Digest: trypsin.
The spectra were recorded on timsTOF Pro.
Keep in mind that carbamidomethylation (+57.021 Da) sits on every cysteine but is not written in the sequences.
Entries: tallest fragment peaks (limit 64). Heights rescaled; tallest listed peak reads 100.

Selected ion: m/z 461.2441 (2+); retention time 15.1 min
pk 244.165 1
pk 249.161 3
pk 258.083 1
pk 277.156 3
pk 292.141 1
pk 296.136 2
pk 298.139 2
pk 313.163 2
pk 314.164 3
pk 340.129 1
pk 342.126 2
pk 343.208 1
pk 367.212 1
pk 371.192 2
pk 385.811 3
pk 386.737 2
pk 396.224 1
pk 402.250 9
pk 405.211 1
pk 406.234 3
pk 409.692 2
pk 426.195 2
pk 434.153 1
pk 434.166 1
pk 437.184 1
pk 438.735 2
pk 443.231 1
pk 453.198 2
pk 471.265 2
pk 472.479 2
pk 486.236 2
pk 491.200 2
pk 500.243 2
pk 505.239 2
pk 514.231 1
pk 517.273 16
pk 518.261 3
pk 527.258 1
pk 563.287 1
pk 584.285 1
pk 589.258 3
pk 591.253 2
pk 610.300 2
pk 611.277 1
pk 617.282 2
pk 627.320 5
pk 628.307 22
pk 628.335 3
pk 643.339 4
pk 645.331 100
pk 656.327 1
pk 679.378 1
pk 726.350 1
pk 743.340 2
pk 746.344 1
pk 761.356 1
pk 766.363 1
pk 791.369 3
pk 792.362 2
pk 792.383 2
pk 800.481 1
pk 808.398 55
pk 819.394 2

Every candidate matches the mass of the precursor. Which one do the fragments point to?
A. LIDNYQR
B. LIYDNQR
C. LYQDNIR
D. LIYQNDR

Best fit: C
Matched b and y ions per candidate: 1 for A, 1 for B, 6 for C and 1 for D.

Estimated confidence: almost certain
Labelled peaks:
249.16,a2
277.16,b2
314.16,y5-18^2+
402.25,y3
405.21,b3
500.24,y4-17
517.27,y4
627.32,y5-18
628.31,y5-17
645.33,y5
791.37,y6-17
808.40,y6